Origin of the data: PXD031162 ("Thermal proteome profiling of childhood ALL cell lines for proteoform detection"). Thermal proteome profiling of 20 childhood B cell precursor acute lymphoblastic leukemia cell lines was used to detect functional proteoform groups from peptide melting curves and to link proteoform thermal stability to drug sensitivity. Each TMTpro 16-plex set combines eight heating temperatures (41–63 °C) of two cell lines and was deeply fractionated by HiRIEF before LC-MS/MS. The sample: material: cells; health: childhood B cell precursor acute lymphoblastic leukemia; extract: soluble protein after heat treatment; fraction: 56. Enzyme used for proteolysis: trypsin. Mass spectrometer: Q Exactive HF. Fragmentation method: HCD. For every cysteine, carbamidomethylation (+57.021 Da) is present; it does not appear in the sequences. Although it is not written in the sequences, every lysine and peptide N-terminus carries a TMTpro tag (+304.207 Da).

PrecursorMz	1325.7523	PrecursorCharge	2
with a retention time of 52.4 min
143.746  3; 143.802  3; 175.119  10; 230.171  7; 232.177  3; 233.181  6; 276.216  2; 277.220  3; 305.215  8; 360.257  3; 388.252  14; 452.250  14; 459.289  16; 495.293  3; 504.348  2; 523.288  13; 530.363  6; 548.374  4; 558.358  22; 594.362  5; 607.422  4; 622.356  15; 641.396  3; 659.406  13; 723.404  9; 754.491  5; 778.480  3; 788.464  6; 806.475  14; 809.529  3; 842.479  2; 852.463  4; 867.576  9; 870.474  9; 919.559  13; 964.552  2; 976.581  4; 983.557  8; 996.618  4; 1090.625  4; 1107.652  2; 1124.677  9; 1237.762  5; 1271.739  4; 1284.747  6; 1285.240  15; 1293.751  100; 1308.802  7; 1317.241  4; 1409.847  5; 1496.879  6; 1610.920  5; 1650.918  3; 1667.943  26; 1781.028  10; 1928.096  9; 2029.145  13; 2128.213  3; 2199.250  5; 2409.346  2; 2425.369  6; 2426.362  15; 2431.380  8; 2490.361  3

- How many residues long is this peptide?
  A total of 18 residues.

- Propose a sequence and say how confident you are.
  {"M[Oxidation]AVTFIGNSTAIQELFKR": 0.99}

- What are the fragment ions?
  y(1): 175.119
cleaved tag: 305.215
b(1): 452.250
b(2)-64: 459.289
a(2): 495.293
b(2): 523.288
b(3)-64: 558.358
a(3): 594.362
y(2): 607.422
b(3): 622.356
b(4)-64: 659.406
b(4): 723.404
y(3): 754.491
b(5)-64: 806.475
a(5): 842.479
b(5)-18: 852.463
y(4): 867.576
b(5): 870.474
b(6)-64: 919.559
y(14)^2: 964.552
b(7)-64: 976.581
b(6): 983.557
y(5): 996.618
b(8)-64: 1090.625
y(6)-17: 1107.652
y(6): 1124.677
y(7): 1237.762
parent-64^2: 1293.751
y(8): 1308.802
parent-17^2: 1317.241
y(9): 1409.847
y(10): 1496.879
y(11): 1610.920
y(12)-17: 1650.918
y(12): 1667.943
y(13): 1781.028
y(14): 1928.096
y(15): 2029.145
y(16): 2128.213
y(17): 2199.250

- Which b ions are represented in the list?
  b1, b2, b3, b4, b5 and b6.

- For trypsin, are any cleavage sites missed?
  1, located after K17.

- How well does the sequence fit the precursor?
  We calculate m/z 1325.7477, so the error is +3.4 ppm.

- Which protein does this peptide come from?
  Tubulin beta chain (TUBB, P07437), residues 363 to 380.